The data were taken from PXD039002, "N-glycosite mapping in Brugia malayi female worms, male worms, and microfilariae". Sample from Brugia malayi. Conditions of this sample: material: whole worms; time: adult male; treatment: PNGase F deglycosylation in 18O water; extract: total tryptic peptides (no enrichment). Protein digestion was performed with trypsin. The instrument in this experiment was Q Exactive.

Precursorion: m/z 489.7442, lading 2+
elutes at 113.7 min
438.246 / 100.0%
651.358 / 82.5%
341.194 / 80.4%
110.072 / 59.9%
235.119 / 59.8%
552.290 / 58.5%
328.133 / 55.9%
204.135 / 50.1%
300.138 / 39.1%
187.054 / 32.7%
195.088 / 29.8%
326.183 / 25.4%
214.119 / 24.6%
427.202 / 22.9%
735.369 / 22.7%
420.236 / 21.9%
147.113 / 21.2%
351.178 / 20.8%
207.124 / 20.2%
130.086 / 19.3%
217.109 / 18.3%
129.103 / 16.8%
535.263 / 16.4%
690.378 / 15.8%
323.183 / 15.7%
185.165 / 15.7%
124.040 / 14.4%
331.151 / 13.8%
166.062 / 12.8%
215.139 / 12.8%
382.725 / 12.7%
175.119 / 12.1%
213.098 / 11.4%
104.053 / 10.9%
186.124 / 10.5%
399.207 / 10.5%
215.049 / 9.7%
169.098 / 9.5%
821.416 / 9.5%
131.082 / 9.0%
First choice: C[Pyro-carbamidomethyl]AIVNPHGK (0.75) / anything else (0.25)
Marked peaks:
438.246 / 100.0% (y4)
651.358 / 82.5% (y6)
341.194 / 80.4% (y3)
110.072 / 59.9% (Imm-H)
235.119 / 59.8% (internal PH)
552.290 / 58.5% (y5)
328.133 / 55.9% (b3)
204.135 / 50.1% (y2)
300.138 / 39.1% (a3)
187.054 / 32.7% (a2)
195.088 / 29.8% (internal HG)
326.183 / 25.4% (y6²⁺)
214.119 / 24.6% (internal VN)
427.202 / 22.9% (b4)
735.369 / 22.7% (n/a)
420.236 / 21.9% (y4-H2O)
147.113 / 21.2% (y1)
351.178 / 20.8% (n/a)
207.124 / 20.2% (internal PH-CO)
130.086 / 19.3% (y1-NH3)
217.109 / 18.3% (n/a)
129.103 / 16.8% (y1-H2O)
535.263 / 16.4% (y5-NH3)
690.378 / 15.8% (n/a)
323.183 / 15.7% (y3-H2O)
185.165 / 15.7% (n/a)
124.040 / 14.4% (n/a)
331.151 / 13.8% (n/a)
166.062 / 12.8% (n/a)
215.139 / 12.8% (n/a)
382.725 / 12.7% (y7²⁺)
175.119 / 12.1% (n/a)
213.098 / 11.4% (n/a)
104.053 / 10.9% (n/a)
186.124 / 10.5% (y2-H2O)
399.207 / 10.5% (a4)
215.049 / 9.7% (b2)
169.098 / 9.5% (n/a)
821.416 / 9.5% (n/a)
131.082 / 9.0% (n/a)